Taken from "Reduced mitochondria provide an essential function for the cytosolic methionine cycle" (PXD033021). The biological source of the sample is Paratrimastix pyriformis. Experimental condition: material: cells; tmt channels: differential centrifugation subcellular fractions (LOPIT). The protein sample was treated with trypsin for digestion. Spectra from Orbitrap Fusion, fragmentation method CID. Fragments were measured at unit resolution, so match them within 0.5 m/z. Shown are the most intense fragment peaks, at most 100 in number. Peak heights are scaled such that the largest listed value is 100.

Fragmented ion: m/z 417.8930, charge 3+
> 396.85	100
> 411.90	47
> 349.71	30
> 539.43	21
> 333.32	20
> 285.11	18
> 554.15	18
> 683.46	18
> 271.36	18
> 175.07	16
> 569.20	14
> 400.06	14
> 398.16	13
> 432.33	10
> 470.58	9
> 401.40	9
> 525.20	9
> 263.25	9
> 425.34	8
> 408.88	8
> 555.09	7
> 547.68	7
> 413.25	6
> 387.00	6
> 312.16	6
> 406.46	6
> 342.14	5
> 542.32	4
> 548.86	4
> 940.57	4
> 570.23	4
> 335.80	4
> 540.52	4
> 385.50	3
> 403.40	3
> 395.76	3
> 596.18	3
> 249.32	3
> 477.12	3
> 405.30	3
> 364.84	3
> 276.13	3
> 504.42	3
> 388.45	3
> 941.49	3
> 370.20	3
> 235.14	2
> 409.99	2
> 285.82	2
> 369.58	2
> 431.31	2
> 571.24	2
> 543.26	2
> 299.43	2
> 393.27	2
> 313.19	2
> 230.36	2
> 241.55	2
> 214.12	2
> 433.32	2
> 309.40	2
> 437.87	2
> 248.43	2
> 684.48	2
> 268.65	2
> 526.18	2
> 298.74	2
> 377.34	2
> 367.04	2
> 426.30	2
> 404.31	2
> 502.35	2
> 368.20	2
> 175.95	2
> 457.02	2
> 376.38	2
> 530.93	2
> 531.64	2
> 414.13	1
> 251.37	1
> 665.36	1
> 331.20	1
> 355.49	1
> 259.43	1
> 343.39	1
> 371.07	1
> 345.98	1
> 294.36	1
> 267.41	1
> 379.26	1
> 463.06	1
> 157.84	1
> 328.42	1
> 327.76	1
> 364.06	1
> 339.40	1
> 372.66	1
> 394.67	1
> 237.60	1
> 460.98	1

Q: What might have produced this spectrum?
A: [TMT6plex]-TTHEELHR [99%]

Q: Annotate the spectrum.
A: 175.07 -> y1; 285.11 -> b3++; 312.16 -> y2; 333.32 -> y5-H2O++; 342.14 -> y5++; 349.71 -> b4++; 411.90 -> precursor-H2O+++; 425.34 -> y3; 426.30 -> y3 M+1; 432.33 -> b2; 433.32 -> b2 M+1; 470.58 -> b6++; 539.43 -> b7++; 554.15 -> y4; 555.09 -> y4 M+1; 569.20 -> b3; 570.23 -> b3 M+1; 683.46 -> y5; 684.48 -> y5 M+1; 940.57 -> b6; 941.49 -> b6 M+1